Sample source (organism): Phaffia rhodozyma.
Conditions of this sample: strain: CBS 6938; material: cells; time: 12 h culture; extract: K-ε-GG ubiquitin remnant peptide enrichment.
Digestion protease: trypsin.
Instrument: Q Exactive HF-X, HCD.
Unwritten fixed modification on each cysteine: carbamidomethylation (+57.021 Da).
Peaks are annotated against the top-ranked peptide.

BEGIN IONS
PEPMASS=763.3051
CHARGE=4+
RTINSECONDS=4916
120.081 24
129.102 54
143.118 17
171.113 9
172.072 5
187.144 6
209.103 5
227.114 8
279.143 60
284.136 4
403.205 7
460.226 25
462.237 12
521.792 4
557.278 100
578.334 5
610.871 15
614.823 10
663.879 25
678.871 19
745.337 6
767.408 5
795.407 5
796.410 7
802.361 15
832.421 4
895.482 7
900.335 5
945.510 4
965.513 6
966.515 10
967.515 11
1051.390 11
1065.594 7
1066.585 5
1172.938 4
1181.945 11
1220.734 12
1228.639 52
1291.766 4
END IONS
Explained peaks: y5 403.21, y6 460.23, y7 557.28, y7^2+ 279.14, y9 745.34, y10 802.36, b3 172.07, b20^2+ 900.34, b24^2+ 1051.39, b27^2+ 1181.95, b27-H2O^2+ 1172.94, imm F 120.08
Top candidate: GGGMGGMGGMGGHDHSPFGDMGGGFGGMPGGGGGR (fairly confident)
Modifications: none | Molecular formula: C122H180N42O41S5 | Cleavages seen: 9 of 34 | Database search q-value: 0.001 | Source protein: Molecular chaperone (DnaJ superfamily) (A0A0F7SNK9) | Residues: 120-154 | Taxon: Phaffia rhodozyma | Precursor neutral mass: 3049.191 Da